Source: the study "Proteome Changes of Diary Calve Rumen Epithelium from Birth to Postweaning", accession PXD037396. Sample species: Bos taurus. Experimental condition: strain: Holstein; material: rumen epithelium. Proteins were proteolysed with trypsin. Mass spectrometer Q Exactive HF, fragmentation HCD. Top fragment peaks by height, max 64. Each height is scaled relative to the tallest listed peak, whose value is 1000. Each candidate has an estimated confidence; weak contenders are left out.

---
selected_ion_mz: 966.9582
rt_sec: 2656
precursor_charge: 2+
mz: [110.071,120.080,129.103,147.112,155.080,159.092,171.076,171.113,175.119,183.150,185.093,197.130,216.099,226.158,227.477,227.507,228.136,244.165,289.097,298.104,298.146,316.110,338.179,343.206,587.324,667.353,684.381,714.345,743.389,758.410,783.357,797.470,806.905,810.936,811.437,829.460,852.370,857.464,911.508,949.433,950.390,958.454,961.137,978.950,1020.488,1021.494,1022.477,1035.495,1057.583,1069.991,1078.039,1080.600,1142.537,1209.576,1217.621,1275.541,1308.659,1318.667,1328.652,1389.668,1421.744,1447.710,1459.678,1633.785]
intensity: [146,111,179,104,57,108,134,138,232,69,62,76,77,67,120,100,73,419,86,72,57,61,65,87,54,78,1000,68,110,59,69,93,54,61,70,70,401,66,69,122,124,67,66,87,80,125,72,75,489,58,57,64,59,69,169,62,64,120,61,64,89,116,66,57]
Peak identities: 175.119 -> y1, 343.206 -> y3, 587.324 -> y5, 684.381 -> y6, 797.470 -> y7, 1057.583 -> y9, 1217.621 -> y10, 1318.667 -> y11, 1447.710 -> y12, 1633.785 -> y14, 171.113 -> b2, 667.353 -> y6-NH3, 958.454 -> p-NH3++, 120.080 -> imm F
Call: VAEGEETC(cam)PYLPPFPAR
Match confidence: 0.99
Modified residues: carbamidomethylation on C8
Calculated monoisotopic mass: 1931.9087 Da
Error: -3.6 ppm
Explained intensity: 37%
Source protein: Large ribosomal subunit protein mL38 (MRPL38, Q3ZBF3)
Protein positions: 245-261
Observed mass: 1931.902 Da